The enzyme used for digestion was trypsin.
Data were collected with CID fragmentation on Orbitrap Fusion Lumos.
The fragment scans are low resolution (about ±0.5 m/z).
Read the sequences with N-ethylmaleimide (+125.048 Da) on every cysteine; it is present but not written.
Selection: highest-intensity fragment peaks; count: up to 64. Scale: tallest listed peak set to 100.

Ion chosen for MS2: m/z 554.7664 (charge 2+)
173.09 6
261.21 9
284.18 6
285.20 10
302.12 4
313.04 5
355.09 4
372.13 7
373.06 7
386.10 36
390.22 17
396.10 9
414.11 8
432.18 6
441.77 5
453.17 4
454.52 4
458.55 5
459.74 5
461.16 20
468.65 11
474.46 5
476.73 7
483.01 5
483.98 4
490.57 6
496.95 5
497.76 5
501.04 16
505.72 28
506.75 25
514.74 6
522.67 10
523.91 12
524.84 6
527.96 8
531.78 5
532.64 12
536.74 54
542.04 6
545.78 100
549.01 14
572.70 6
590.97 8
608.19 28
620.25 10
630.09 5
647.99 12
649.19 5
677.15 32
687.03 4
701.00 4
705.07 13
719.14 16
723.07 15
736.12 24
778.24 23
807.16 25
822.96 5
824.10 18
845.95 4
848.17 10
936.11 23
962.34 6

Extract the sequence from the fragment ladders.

Precursor (2+) at m/z 554.7664: neutral mass 1107.518 Da.

We read the y series from the C-terminus, starting from water plus a proton (19.018):
y2 261.21: +242.19 = tentatively E + L/I, or K/Q + N, order unknown
y3 390.22: +129.01 = E
y4 461.16: +70.94 = A
y5 608.19: +147.03 = F
y6 736.12: +127.93 = K/Q
y7 807.16: +71.04 = A
y8 936.11: +128.95 = E
MH+ exceeds the last y ion by 172.42, corresponding to tentatively A + T, or D + G, order unknown

b ions: N-terminus first, starting mass one proton (1.007):
b2 173.09: +172.08 = tentatively A + T, or D + G, order unknown
b3 302.12: +129.03 = E
b5 501.04: +198.92 = tentatively A + K/Q, order unknown
b6 647.99: +146.95 = F
b7 719.14: +71.15 = A
b8 848.17: +129.03 = E
b9 962.34: +114.17 = N
The whole peptide (MH+ - H2O) lies 128.17 above the last b ion, matching K/Q

These singly charged ions give only part of the sequence: <gap 172.08>EA(K/Q)FAEN(K/Q).

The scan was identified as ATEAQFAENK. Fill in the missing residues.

172.08 = AT (calculated 172.085)
Total: 1107.520 Da calculated, 1107.518 Da from the precursor.

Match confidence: firm
Labelled peaks: {"261.21": "y2", "390.22": "y3", "461.16": "y4", "608.19": "y5", "736.12": "y6", "807.16": "y7", "936.11": "y8", "468.65": "y8(2+)", "173.09": "b2", "302.12": "b3", "501.04": "b5", "647.99": "b6", "719.14": "b7", "848.17": "b8", "962.34": "b9", "372.13": "y3-H2O", "355.09": "b4-H2O", "483.01": "b5-H2O", "630.09": "b6-H2O", "701.00": "b7-H2O", "545.78": "prec-H2O(2+)", "649.19": "b6 13C"}